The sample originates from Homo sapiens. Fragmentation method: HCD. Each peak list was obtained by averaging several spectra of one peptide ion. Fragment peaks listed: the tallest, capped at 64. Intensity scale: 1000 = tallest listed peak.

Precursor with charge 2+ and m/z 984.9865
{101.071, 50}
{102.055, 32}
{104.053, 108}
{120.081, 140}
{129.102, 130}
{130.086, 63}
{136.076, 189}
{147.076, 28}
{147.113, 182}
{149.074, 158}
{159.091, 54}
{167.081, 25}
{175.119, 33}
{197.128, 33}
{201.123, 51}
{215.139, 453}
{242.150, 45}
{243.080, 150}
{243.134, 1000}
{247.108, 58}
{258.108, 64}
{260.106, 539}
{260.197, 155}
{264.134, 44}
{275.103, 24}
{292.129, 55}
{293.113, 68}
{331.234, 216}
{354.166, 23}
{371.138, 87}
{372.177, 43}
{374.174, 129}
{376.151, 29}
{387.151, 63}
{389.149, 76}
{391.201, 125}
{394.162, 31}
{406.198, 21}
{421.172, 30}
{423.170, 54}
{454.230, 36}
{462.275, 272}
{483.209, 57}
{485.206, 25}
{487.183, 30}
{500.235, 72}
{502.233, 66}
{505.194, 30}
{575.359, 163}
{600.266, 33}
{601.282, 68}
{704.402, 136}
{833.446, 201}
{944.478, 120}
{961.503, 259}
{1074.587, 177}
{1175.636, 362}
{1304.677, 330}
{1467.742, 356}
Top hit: LEMQYETLQEELMALK, probability 99%
PTMs: none | Chemical formula: C86H141N19O29S2 | Theoretical neutral mass: 1967.9584 Da | Share of listed intensity explained: 85% | Backbone bonds with an ion: 14 of 15 | Protein: Keratin, type I cytoskeletal 9 (KRT9, P35527) | Protein's organism: Homo sapiens | Order taken from the database: L1-E2
Peaks accounted for:
{101.071, 50} [imm(Q)]
{102.055, 32} [imm(E)]
{104.053, 108} [imm(M)]
{120.081, 140} [?]
{129.102, 130} [y1-18]
{130.086, 63} [y1-17]
{136.076, 189} [imm(Y)]
{147.076, 28} [?]
{147.113, 182} [y1]
{149.074, 158} [?]
{159.091, 54} [?]
{167.081, 25} [?]
{175.119, 33} [?]
{197.128, 33} [?]
{201.123, 51} [?]
{215.139, 453} [a2]
{242.150, 45} [LQ internal]
{243.080, 150} [?]
{243.134, 1000} [b2]
{247.108, 58} [?]
{258.108, 64} [QE internal]
{260.106, 539} [MQ internal]
{260.197, 155} [y2]
{264.134, 44} [QY-28 internal]
{275.103, 24} [YE-18 internal]
{292.129, 55} [QY internal]
{293.113, 68} [YE internal]
{331.234, 216} [y3]
{354.166, 23} [EEL-18 internal]
{371.138, 87} [EMQ-18 internal]
{372.177, 43} [EEL internal]
{374.174, 129} [b3]
{376.151, 29} [YET-18 internal]
{387.151, 63} [QEE internal]
{389.149, 76} [EMQ internal]
{391.201, 125} [?]
{394.162, 31} [YET internal]
{406.198, 21} [?]
{421.172, 30} [QYE internal]
{423.170, 54} [MQY internal]
{454.230, 36} [?]
{462.275, 272} [y4]
{483.209, 57} [?]
{485.206, 25} [b4-17]
{487.183, 30} [?]
{500.235, 72} [LQEE internal]
{502.233, 66} [b4]
{505.194, 30} [?]
{575.359, 163} [y5]
{600.266, 33} [?]
{601.282, 68} [?]
{704.402, 136} [y6]
{833.446, 201} [y7]
{944.478, 120} [y8-17]
{961.503, 259} [y8]
{1074.587, 177} [y9]
{1175.636, 362} [y10]
{1304.677, 330} [y11]
{1467.742, 356} [y12]